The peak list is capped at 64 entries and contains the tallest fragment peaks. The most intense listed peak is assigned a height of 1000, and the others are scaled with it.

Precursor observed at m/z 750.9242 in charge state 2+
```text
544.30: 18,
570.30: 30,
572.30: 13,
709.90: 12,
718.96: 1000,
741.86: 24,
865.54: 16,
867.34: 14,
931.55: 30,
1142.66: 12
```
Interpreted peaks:
| m/z | ion |
|---|---|
| 570.30 | y(5) |
| 1142.66 | y(11) |
| 572.30 | b(4) |
| 931.55 | b(7) +M(+15.99)VI |
| 741.86 | prec-H2O 2+ |
Possible peptides:
1) (+229.16)-EGGVM(+15.99)VIPAVQR: 0.90
Modified residues: a TMT 6/10/11-plex tag on the N-terminus and oxidation on M5 | Calculated monoisotopic mass: 1499.8333 Da | Mass error: +0.4 ppm | Intensity explained: 9% | Source protein: Lactate dehydrogenase (PAPYR_7734, A0ABQ8UGB2) | Precursor neutral mass: 1499.834 Da | Order not shown by the fragments: G2-V4, M5-I7, P8-R12

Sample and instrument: Sample species: Paratrimastix pyriformis. Sample details: material: cells; tmt channels: differential centrifugation subcellular fractions (LOPIT). The proteins had been digested by trypsin. Instrument = Orbitrap Fusion; fragmentation = CID. MS2 resolution: low (0.5 m/z tolerance).